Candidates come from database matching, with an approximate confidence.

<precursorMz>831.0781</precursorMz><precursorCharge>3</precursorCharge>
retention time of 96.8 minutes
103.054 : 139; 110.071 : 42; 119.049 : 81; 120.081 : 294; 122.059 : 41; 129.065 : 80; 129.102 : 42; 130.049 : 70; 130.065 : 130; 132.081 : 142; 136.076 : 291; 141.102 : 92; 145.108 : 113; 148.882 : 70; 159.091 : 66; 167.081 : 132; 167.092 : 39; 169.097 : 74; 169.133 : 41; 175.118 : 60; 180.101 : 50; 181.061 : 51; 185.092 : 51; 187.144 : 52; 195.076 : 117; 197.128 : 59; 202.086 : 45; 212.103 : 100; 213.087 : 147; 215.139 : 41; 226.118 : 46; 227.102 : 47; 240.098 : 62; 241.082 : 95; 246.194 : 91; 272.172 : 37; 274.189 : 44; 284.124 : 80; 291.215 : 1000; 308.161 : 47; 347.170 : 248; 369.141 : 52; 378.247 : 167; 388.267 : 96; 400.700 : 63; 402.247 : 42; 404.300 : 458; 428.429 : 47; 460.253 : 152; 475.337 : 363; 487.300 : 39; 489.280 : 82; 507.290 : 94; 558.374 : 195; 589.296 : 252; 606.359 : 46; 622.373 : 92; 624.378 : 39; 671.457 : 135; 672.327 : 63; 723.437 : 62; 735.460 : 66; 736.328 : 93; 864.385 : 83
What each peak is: 291.215 -> y1 | 404.300 -> y2 | 475.337 -> y3 | 136.076 -> Y immonium | 589.296 -> b4 | 347.170 -> b2 | 558.374 -> y4-64 | 460.253 -> b3 | 671.457 -> y5-64 | 145.108 -> cleaved tag | 736.328 -> b5 | 622.373 -> y4 | 864.385 -> b6 | 735.460 -> y5 | 197.128 -> internal-TL-18 | 187.144 -> internal-TL-28 | 274.189 -> y1-17 | 215.139 -> internal-TL
Best hit: [iTRAQ4plex]-SDLEM[Oxidation]QYETLQEELM[Oxidation]ALK[iTRAQ4plex]
Estimated confidence: confident, 99%
Mods: an iTRAQ 4-plex tag on the N-terminus, oxidation on M5, oxidation on M15 and an iTRAQ 4-plex tag on K18
Calculated monoisotopic mass: 2490.2113 Da
Error: +0.5 ppm
Matched intensity: 51%
Protein: Keratin, type I cytoskeletal 9 (KRT9, P35527)
Precursor neutral mass: 2490.212 Da
Order not shown by the fragments: S1-D2, Y7-E13

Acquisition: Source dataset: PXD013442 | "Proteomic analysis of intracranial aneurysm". The sample was obtained from Homo sapiens. Sample details: material: brain vessel tissue; groups in itraq mix: control and three intracranial aneurysm subgroups (pooled). The sample was digested using trypsin. The instrument in this experiment was LTQ Orbitrap; ions were fragmented by HCD.